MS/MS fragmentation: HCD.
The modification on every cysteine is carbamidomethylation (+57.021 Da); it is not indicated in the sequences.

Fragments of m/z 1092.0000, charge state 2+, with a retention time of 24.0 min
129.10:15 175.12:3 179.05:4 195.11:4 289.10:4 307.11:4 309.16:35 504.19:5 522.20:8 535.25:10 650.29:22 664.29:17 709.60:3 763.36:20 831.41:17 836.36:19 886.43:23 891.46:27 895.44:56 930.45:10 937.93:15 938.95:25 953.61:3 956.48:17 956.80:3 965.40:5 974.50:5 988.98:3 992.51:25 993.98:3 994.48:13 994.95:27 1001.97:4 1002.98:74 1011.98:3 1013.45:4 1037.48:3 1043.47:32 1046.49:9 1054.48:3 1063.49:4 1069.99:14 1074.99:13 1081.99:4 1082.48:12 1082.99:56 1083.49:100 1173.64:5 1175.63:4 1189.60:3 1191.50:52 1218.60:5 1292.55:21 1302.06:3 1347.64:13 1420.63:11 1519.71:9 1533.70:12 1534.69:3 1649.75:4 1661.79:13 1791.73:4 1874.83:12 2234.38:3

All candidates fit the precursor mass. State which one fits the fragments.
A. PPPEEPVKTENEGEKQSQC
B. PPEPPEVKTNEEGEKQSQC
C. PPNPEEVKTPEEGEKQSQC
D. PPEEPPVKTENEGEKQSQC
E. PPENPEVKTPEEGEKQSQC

C
Matched b and y ions stand at 17 for A, 17 for B, 29 for C, 17 for D and 26 for E.

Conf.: 0.99
Matched peaks: y1 179.05 | b2 195.11 | y2-H2O 289.10 | y2 307.11 | b3 309.16 | y4-H2O 504.19 | y4 522.20 | b5 535.25 | y5 650.29 | b6 664.29 | b7 763.36 | b15++ 831.41 | y7 836.36 | b16-H2O++ 886.43 | b8 891.46 | b16++ 895.44 | y16++ 937.93 | b17++ 938.95 | y8 965.40 | b9-H2O 974.50 | b9 992.51 | b18-H2O++ 993.98 | y17++ 994.95 | b18++ 1002.98 | y18++ 1043.47 | p-H2O++ 1082.99 | p-NH3++ 1083.49 | y10 1191.50 | b11 1218.60 | y11 1292.55 | b12 1347.64 | y12 1420.63 | y13 1519.71 | b14 1533.70 | b15 1661.79 | y16 1874.83